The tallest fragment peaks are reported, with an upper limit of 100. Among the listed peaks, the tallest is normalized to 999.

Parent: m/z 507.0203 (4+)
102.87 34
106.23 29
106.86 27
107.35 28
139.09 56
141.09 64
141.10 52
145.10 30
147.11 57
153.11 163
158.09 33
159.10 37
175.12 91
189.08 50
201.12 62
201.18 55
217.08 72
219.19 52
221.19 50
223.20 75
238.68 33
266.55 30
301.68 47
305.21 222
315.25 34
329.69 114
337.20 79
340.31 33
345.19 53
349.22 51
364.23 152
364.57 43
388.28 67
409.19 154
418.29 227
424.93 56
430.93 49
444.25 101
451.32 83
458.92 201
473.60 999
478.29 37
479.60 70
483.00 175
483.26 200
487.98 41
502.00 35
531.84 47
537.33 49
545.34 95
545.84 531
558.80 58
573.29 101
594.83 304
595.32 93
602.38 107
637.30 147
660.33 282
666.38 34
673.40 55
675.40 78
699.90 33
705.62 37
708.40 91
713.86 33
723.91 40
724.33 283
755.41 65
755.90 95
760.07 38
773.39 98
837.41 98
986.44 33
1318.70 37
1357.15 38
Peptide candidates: {"(+304.21)-INS(+79.97)GK(+304.21)LSEVSM(+15.99)R": "very high, 99%"}
Modifications: an iTRAQ 8-plex tag on the N-terminus, phosphorylation on S3, an iTRAQ 8-plex tag on K5 and oxidation on M11
Monoisotopic mass: 2024.0587 Da
Mass error: -3.3 ppm
Bond coverage: 6 of 11
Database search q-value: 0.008
Protein match: Uncharacterized protein (PTTT1_LOCUS38541, A0A8J9X7Q2)
Position in protein: 117-128
Protein's organism: Phaeodactylum tricornutum
Observed mass: 2024.052 Da
Identified fragments: 545.84 -> b5-H3PO4^2 | 594.83 -> b5^2 | 724.33 -> y6 | 660.33 -> y6-CH4SO | 418.29 -> b1 | 409.19 -> y3 | 637.30 -> y5 | 602.38 -> b6-H3PO4^2 | 444.25 -> y4-CH4SO | 573.29 -> y5-CH4SO | 837.41 -> y7 | 175.12 -> y1 | 755.41 -> y11-H3PO4^2 | 158.09 -> y1-NH3

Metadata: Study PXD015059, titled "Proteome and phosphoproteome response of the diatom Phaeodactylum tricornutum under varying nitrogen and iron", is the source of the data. Taxon: Phaeodactylum tricornutum. Conditions of this sample: material: cells. Proteolysis was carried out with trypsin. Instrument used: LTQ Orbitrap Velos.